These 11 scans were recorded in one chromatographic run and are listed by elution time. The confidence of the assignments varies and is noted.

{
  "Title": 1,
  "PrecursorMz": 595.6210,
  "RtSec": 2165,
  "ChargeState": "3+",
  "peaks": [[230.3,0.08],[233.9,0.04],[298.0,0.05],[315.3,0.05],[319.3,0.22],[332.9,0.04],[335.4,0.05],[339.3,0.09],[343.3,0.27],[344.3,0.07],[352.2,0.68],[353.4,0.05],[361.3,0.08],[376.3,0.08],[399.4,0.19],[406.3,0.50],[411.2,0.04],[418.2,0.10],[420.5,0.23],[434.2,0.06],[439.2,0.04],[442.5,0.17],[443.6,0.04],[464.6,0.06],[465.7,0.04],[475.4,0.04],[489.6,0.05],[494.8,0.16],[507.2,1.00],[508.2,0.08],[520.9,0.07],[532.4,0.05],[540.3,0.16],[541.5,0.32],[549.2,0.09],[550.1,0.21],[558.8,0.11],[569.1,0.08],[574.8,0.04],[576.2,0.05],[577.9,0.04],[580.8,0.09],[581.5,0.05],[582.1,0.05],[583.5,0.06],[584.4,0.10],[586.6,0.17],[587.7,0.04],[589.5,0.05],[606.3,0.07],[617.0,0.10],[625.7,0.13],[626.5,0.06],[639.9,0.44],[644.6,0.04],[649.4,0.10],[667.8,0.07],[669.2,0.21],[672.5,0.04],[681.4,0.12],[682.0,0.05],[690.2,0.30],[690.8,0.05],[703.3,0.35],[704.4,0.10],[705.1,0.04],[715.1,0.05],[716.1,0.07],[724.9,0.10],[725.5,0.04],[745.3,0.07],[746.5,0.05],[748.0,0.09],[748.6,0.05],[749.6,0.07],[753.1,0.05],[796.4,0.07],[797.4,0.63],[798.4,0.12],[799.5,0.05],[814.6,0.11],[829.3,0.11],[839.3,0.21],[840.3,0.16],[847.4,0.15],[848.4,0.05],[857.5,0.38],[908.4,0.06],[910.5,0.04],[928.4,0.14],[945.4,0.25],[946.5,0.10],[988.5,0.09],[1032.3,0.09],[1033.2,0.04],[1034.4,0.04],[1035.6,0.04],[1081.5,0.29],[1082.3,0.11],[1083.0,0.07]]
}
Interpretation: (tmt)-FYEQMN(-nh3)GPVTSGSR
Confidence: 0.70
Runners-up: another sequence or form, 0.30
Fragment matches: {"319.3": "y3+", "343.3": "y7-H2O++", "352.2": "y7++", "406.3": "y4+", "494.8": "y10++", "507.2": "y5+", "508.2": "y5+ M+1", "540.3": "b2+", "541.5": "b7++", "558.8": "y11++", "606.3": "y6+", "639.9": "b9++", "669.2": "b3+", "681.4": "b10-H2O++", "690.2": "b10++", "703.3": "y7+", "704.4": "y7+ M+1", "724.9": "b11-H2O++", "797.4": "b4+", "798.4": "b4+ M+1", "857.5": "y9+", "928.4": "b5+", "988.5": "y10+"}

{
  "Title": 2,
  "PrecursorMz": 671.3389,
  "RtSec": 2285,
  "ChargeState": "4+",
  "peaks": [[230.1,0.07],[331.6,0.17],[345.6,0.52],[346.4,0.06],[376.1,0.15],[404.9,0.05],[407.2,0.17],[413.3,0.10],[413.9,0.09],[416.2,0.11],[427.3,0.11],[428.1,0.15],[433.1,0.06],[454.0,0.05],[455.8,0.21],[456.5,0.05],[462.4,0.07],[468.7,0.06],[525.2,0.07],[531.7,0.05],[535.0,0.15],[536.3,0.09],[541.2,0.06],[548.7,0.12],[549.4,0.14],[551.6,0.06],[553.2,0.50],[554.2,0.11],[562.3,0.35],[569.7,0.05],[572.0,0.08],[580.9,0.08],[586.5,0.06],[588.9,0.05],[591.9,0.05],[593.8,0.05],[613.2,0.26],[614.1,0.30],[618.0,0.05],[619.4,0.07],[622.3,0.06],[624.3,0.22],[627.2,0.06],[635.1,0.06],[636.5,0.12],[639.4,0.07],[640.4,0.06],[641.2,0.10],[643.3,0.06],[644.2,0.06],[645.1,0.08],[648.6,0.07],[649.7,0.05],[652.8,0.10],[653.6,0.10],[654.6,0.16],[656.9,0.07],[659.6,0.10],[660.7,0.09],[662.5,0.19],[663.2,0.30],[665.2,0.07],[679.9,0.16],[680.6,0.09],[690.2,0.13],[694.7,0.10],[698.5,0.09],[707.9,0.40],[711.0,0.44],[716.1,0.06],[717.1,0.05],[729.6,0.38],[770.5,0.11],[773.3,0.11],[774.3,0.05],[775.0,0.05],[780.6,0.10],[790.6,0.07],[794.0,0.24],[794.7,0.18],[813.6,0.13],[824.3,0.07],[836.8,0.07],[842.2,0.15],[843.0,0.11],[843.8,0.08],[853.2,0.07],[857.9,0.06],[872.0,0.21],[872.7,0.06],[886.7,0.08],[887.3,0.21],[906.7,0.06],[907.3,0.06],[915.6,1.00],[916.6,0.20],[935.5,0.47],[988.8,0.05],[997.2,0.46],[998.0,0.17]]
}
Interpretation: no confident match

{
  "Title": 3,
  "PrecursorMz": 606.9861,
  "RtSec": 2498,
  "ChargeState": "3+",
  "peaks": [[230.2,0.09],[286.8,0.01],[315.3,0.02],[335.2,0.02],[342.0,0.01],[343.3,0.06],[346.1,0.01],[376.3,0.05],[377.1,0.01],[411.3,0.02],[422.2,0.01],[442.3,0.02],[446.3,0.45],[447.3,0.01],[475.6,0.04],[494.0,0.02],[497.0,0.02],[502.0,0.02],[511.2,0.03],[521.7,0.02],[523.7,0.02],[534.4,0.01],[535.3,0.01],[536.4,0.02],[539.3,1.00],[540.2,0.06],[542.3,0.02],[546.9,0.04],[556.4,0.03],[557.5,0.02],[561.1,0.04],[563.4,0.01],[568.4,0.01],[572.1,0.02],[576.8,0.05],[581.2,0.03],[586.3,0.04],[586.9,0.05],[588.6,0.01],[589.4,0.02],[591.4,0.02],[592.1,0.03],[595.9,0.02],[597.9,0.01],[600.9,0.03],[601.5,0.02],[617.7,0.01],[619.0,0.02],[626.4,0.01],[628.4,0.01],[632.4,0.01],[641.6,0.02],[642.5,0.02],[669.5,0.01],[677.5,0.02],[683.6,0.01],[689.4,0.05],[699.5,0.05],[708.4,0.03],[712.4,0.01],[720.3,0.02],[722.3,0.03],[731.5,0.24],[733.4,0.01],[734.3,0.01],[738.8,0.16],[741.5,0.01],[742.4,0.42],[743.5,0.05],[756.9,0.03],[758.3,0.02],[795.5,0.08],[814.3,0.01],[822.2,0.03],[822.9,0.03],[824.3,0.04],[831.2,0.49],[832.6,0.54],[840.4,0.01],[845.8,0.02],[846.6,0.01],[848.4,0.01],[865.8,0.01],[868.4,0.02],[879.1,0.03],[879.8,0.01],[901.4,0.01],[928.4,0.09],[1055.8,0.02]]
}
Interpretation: no confident match

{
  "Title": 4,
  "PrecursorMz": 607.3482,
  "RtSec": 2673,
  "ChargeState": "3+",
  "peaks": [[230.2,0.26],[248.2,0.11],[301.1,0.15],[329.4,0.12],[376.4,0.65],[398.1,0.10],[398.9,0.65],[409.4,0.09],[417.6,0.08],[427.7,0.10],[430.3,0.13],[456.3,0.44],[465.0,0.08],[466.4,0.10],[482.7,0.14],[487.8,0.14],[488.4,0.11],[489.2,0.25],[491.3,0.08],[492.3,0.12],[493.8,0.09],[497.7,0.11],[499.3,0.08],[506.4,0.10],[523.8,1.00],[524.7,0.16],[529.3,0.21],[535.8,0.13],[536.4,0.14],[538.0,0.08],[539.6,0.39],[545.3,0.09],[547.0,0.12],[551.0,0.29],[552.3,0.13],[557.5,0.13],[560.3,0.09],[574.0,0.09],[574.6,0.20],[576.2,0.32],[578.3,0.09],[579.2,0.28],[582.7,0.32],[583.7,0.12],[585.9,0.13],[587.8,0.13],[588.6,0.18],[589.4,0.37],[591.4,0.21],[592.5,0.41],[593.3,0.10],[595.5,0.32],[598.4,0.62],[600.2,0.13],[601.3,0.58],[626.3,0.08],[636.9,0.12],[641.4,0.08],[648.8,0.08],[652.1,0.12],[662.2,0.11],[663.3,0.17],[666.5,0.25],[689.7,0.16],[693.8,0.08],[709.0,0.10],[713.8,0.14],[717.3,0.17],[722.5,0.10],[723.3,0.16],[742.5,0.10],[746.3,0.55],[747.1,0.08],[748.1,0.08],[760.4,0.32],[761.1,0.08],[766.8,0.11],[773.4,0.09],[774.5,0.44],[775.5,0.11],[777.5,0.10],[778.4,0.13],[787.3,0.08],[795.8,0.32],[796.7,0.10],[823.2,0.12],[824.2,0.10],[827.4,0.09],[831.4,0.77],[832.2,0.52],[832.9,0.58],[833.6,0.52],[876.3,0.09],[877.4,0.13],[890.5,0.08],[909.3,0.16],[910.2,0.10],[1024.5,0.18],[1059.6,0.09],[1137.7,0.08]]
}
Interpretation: (tmt)-VLSHQDDTALLK(tmt) and a sodium ion in place of a proton (+21.982 Da), position not fixed by the fragments
Confidence: 0.90
Fragment matches: {"376.4": "y1+", "456.3": "y6++", "489.2": "y2+", "523.8": "b7++", "529.3": "b3+", "574.6": "b8++", "666.5": "b4+ or b10++", "723.3": "b11++", "746.3": "y11++", "774.5": "y5+", "775.5": "y5+ M+1", "777.5": "b5-NH3+", "1137.7": "y8-NH3+"}

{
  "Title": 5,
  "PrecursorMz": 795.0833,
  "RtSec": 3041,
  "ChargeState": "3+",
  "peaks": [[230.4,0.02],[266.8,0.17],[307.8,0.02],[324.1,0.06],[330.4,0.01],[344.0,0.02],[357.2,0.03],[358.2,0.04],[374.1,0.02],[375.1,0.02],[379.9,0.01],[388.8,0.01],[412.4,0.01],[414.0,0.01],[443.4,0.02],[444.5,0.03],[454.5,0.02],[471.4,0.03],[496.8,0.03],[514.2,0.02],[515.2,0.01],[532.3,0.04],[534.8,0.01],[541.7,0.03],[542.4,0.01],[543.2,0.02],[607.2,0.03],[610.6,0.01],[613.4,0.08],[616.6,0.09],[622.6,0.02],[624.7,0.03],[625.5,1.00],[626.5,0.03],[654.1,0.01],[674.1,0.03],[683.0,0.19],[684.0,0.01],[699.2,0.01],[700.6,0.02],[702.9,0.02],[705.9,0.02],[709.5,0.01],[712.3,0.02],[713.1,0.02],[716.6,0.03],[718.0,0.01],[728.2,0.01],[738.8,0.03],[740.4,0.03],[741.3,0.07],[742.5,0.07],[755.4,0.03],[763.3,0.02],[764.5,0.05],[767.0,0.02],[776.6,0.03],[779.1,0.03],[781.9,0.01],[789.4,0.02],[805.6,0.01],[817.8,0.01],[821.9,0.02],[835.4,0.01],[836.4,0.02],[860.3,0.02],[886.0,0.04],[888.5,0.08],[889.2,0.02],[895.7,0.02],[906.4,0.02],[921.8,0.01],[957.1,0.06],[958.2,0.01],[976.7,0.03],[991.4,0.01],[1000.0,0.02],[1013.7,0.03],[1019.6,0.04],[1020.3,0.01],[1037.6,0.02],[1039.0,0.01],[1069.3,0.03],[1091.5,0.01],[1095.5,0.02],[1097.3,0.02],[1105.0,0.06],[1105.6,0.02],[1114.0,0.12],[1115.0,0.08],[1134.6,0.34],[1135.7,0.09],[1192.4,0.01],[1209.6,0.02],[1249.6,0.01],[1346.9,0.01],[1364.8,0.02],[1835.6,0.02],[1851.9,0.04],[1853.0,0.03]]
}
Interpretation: (tmt)-QLAAQFMN(deam)GSLSEEDK(tmt)R
Confidence: 0.99
Fragment matches: {"266.8": "y2++", "324.1": "y3++", "358.2": "b1+", "471.4": "b2+", "496.8": "y6++", "532.3": "y2+", "613.4": "b4+", "616.6": "y9-H2O++", "625.5": "y9++", "683.0": "y10++", "741.3": "b5+", "886.0": "y13++", "888.5": "b6+", "957.1": "y15++", "1013.7": "y16++", "1019.6": "b7+", "1105.0": "b16++", "1134.6": "b8+", "1135.7": "b8+ M+1", "1851.9": "b15+", "1853.0": "b15+ M+1"}

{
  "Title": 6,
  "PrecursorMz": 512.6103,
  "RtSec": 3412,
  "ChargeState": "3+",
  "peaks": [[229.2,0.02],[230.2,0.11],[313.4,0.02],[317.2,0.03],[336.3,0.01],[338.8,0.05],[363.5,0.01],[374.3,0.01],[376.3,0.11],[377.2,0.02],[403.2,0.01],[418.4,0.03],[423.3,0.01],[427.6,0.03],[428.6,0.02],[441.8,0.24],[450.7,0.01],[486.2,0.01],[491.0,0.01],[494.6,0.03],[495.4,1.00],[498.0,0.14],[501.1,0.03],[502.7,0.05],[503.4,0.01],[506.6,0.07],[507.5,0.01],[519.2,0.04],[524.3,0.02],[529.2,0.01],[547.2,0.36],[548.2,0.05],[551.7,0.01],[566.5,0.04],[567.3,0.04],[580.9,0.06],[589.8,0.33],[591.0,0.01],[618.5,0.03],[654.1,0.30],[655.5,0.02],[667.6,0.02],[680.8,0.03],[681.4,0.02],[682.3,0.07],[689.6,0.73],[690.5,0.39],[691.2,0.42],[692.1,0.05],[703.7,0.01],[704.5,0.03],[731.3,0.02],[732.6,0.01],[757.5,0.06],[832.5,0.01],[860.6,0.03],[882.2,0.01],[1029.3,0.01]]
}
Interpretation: (tmt)-STEALEFMK(tmt) plus a sodium ion in place of a proton (+21.982 Da), site not determined
Confidence: 0.90
Fragment matches: {"317.2": "b1+", "376.3": "y1+", "377.2": "y1+ M+1", "418.4": "b2+", "441.8": "b6++", "495.4": "y6++", "519.2": "a3+", "547.2": "b3+", "548.2": "b3+ M+1", "580.9": "b8++", "618.5": "b4+", "654.1": "y3+", "731.3": "b5+"}

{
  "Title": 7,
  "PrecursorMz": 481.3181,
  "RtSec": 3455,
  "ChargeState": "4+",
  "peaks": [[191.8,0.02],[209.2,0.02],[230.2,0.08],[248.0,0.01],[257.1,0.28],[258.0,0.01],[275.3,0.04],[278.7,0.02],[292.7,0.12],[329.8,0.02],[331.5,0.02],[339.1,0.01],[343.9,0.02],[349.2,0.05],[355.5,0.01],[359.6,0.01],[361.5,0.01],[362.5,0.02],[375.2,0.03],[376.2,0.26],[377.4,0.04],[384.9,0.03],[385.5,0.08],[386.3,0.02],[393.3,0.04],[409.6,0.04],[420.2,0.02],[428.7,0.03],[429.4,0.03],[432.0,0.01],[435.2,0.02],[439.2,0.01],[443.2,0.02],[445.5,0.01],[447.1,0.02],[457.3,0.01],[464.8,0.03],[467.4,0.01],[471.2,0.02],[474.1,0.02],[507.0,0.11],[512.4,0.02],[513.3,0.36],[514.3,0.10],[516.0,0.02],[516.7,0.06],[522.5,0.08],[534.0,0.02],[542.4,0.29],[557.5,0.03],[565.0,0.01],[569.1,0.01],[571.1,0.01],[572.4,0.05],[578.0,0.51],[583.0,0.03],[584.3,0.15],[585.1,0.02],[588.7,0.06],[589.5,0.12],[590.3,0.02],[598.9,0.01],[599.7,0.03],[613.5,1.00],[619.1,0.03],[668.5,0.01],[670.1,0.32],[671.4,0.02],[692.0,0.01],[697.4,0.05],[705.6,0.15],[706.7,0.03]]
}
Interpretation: (tmt)-K(tmt)VVAGVAAALAHK(tmt)
Confidence: 0.99
Fragment matches: {"257.1": "y2++", "292.7": "y3++", "376.2": "y1+", "377.4": "y1+ M+1", "507.0": "b6++", "513.3": "y2+", "514.3": "y2+ M+1", "542.4": "b7++", "578.0": "b8++", "584.3": "y3+", "585.1": "y3+ M+1", "613.5": "b9++", "670.1": "b10++", "697.4": "y4+", "705.6": "b11++"}

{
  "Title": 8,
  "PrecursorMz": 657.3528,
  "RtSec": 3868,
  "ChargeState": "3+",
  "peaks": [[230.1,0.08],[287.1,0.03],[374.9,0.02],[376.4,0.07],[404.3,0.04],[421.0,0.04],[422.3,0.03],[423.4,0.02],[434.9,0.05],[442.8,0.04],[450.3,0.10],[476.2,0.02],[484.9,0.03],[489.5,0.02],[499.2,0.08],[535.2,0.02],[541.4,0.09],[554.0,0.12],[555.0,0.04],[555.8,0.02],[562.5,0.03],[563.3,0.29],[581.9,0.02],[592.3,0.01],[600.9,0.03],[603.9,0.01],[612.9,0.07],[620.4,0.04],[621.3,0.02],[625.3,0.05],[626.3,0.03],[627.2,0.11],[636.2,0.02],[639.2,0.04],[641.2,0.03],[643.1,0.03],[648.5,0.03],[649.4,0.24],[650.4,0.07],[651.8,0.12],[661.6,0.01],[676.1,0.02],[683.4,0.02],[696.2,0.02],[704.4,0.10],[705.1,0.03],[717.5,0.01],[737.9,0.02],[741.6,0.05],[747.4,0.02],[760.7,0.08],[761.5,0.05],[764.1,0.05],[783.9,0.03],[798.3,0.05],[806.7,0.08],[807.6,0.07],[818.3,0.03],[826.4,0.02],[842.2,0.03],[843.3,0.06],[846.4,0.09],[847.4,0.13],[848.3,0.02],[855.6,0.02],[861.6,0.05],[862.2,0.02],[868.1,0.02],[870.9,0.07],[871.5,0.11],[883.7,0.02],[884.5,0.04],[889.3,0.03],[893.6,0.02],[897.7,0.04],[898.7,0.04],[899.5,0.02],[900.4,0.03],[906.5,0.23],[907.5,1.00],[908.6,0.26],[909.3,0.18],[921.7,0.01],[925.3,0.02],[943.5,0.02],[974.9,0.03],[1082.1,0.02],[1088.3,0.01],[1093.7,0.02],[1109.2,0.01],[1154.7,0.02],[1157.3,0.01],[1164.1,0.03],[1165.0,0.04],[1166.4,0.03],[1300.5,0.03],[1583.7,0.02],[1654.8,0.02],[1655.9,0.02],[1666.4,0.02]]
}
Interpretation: unknown

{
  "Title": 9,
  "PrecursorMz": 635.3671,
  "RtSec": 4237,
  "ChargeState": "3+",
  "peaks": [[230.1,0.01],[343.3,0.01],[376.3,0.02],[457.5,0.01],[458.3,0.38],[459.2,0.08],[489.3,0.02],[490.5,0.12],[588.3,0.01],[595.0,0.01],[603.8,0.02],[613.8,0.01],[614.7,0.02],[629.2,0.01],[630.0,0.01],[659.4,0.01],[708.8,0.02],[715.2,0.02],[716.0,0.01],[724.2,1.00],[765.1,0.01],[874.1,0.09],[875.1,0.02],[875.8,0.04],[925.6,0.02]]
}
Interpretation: no confident match

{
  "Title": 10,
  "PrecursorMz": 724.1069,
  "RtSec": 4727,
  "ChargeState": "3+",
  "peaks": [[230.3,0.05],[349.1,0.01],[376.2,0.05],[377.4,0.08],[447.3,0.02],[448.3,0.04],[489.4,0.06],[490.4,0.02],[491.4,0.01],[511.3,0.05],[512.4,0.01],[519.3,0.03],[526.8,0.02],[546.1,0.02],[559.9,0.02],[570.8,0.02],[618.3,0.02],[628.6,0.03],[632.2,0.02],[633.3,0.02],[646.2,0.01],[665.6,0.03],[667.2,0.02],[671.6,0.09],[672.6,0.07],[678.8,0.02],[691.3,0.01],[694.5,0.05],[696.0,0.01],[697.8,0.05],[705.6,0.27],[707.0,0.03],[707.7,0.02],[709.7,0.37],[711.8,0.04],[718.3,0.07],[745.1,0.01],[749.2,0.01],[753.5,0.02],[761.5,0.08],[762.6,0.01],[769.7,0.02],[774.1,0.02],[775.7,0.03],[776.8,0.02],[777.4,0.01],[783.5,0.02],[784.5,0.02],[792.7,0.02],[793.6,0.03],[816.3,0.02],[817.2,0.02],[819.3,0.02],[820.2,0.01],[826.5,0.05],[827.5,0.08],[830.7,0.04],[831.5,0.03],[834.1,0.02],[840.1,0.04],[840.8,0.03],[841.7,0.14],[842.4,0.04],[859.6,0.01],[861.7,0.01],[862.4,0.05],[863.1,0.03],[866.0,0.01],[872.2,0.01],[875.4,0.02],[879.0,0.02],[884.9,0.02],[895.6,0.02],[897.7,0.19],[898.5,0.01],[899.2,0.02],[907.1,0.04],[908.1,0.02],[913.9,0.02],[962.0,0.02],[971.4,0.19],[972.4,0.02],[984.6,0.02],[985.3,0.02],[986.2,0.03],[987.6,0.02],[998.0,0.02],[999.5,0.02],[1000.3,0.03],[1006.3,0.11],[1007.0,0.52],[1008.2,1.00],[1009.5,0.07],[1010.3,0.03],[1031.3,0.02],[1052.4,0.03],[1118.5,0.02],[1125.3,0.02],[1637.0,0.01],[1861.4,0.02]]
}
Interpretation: none found

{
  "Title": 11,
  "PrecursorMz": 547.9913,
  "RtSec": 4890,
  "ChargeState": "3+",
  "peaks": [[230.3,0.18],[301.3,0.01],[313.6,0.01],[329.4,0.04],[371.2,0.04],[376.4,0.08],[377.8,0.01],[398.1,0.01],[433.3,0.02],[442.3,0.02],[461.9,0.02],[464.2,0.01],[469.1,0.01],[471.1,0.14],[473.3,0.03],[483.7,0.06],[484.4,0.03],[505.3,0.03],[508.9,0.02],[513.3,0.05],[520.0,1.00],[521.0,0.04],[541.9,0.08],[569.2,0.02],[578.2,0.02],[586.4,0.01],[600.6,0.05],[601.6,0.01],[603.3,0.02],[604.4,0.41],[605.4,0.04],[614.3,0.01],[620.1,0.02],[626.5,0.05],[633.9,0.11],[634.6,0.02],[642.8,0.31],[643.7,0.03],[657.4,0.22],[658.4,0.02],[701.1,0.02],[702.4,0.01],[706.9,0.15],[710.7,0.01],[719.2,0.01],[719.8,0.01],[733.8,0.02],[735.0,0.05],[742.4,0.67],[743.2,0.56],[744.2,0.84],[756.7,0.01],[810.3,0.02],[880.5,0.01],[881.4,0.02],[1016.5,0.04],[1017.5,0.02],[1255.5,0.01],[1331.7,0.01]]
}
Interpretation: (tmt)-VLALAGFDVEK(tmt) plus a sodium ion in place of a proton (+21.982 Da), site not determined
Confidence: 0.90
Fragment matches: {"329.4": "b1+", "371.2": "y4++", "376.4": "y1+", "442.3": "b2+", "473.3": "y6++", "505.3": "y2+", "508.9": "y7++", "513.3": "b3+", "520.0": "b8++", "569.2": "b9++", "604.4": "y3+", "605.4": "y3+ M+1", "626.5": "b4+", "633.9": "b10++", "657.4": "y10++", "1016.5": "y7+", "1017.5": "y7+ M+1"}

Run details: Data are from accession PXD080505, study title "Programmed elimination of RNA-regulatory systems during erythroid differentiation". Species in the dataset: Homo sapiens and Mus musculus. The study asks how the CTLH (GID) ubiquitin ligase complex, directed by YPEL5, eliminates RNA-regulatory proteins during late erythropoiesis. These runs are the 12 basic reversed-phase fractions of one TMT-multiplexed proteomics experiment on sorted blood reticulocytes, apparently comparing mice deficient in UBE2H or MAEA (CTLH pathway components) with controls. Sorted reticulocytes lysed in urea, reduced/alkylated, chloroform-methanol precipitated, Trypsin/LysC digested, TMT labeled, pooled, basic pH reversed-phase fractionated (12 fractions), nanoLC on Accucore C18, Orbitrap Lumos/Ascend with FAIMS in SPS-MS3 mode. Experimental condition: material: sorted blood reticulocytes; method: TMT multiplexed, SPS-MS3 with FAIMS; fraction: BPRP fraction 06. Protease for the digest: trypsin. The technique used to fragment the peptides was CID. Fragment masses are of low resolution, good to about 0.5 m/z.